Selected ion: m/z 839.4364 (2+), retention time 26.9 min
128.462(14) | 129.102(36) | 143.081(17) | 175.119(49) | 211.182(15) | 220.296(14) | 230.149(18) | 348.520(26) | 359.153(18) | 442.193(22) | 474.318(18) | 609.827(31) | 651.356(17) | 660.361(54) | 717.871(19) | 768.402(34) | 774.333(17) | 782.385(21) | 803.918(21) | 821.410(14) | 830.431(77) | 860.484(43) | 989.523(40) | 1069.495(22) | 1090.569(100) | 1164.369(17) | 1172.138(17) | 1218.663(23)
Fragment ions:
- 175.119: y1
- 860.484: y7
- 989.523: y8
- 1090.569: y9
- 1218.663: y10
- 609.827: y10^2
- 660.361: y11^2
- 717.871: y12^2
- 768.402: y13^2
- 803.918: y14^2
- 143.081: b2
- 359.153: b4
- 651.356: y11-H2O^2
- 442.193: b5-H2O
- 830.431: precursor-H2O^2
- 230.149: int(TK)
Interpretation: AATDTKTESEEIVKR
How sure: 99%
Modified residues: none
Elemental formula: C69H120N20O28
Precursor mass error: +0.1 ppm
Intensity explained: 72%
Bonds covered: 9 of 14
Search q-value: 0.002
Neutral mass: 1676.858 Da

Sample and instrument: In terms of species, the sample is from Marchantia polymorpha. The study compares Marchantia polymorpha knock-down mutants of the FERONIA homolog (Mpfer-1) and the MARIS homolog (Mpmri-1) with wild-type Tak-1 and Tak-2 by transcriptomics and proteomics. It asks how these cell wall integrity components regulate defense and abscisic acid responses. Conditions of this sample: run type: fraction series; material: thallus with rhizoids; pooled conditions: Tak-1, Tak-2, Mpfer-1, Mpmri-1; extract: strong cation exchange fractionation; fraction: SCX fraction 7. Proteolysis: trypsin. The peptide ions were fragmented by HCD; the mass spectrometer was Q Exactive Plus.